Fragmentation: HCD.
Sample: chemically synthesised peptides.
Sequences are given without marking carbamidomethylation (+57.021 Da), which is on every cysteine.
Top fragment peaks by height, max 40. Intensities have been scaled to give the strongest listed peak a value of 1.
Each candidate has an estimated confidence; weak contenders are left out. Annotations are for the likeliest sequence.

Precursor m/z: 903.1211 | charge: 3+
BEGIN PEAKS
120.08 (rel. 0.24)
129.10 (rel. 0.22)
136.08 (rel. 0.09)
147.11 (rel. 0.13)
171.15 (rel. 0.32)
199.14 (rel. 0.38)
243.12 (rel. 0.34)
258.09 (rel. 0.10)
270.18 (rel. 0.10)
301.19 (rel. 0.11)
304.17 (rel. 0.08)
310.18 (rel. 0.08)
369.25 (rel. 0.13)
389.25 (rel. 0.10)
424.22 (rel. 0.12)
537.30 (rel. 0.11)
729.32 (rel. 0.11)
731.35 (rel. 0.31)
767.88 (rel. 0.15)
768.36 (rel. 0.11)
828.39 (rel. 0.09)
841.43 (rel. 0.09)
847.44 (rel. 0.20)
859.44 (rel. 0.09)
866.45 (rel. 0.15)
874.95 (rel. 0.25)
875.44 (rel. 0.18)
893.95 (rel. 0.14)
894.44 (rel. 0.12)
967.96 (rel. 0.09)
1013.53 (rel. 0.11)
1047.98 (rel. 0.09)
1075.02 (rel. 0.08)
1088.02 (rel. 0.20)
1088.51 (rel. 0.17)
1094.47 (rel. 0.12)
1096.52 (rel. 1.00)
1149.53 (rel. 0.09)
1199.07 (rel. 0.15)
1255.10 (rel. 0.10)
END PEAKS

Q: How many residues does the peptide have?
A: It contains 23 residues.

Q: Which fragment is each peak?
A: 120.08 is imm(F), 129.10 is y1-H2O, 136.08 is imm(Y), 147.11 is y1, 171.15 is a2, 199.14 is b2, 258.09 is int PC, 270.18 is int VLG, 310.18 is y2, 369.25 is b4, 424.22 is y3, 537.30 is y4, 866.45 is y7, 1013.53 is y8, 1047.98 is y17++, 1096.52 is y18++, 1255.10 is y21++

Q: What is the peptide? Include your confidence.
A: VVLGFPCSSNQTEFKFDLTLNYK [0.99]

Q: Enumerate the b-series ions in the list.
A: b2 and b4.

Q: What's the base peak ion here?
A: The peak at m/z 1096.52 is the ion y18++, which here means the last 18 residues (PCSSNQTEFKFDLTLNYK), charge 2+.

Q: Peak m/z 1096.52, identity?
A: For m/z 1096.52, the assignment is y18++: the last 18 residues (PCSSNQTEFKFDLTLNYK), charge 2+.